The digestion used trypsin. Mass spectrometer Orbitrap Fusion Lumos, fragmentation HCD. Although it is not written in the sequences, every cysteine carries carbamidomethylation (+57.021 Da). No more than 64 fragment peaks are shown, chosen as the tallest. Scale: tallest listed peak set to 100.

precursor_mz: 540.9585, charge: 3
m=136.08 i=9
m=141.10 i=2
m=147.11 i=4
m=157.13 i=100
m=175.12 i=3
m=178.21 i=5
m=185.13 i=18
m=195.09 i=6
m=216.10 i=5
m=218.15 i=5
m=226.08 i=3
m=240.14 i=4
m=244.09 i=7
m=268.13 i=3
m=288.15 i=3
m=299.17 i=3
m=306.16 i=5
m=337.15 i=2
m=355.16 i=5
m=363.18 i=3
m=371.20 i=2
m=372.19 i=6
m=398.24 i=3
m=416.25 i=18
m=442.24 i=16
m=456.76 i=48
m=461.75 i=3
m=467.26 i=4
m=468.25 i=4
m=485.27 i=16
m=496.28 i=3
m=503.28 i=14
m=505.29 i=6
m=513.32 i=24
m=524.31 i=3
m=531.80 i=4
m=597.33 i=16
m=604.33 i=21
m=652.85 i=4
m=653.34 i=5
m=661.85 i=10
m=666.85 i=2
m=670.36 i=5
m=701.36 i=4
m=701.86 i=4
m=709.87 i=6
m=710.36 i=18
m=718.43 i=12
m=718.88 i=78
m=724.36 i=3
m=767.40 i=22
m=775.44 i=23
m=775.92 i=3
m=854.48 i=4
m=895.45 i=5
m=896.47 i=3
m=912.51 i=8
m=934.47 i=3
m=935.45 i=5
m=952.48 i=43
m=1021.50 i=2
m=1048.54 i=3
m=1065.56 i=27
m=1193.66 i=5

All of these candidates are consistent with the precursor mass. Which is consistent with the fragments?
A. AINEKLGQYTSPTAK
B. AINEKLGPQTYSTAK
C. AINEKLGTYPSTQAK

AINEKLGQYTSPTAK, option A. Matched b and y ions stand at 16 for A, 11 for B and 11 for C.

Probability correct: 0.99
Interpreted peaks:
  147.11 y1
  218.15 y2
  416.25 y4
  503.28 y5
  604.33 y6
  767.40 y7
  895.45 y8
  952.48 y9
  1065.56 y10
  1193.66 y11
  597.33 y11²⁺
  661.85 y12²⁺
  718.88 y13²⁺
  185.13 b2
  299.17 b3
  854.48 b8
  398.24 y4-H2O
  485.27 y5-H2O
  934.47 y9-H2O
  935.45 y9-NH3
  1048.54 y10-NH3
  652.85 y12-H2O²⁺
  653.34 y12-NH3²⁺
  709.87 y13-H2O²⁺
  710.36 y13-NH3²⁺
  157.13 a2
  216.10 NE-CO internal
  226.08 NE-H2O internal
  244.09 NE internal
  372.19 NEK internal
  136.08 Y immonium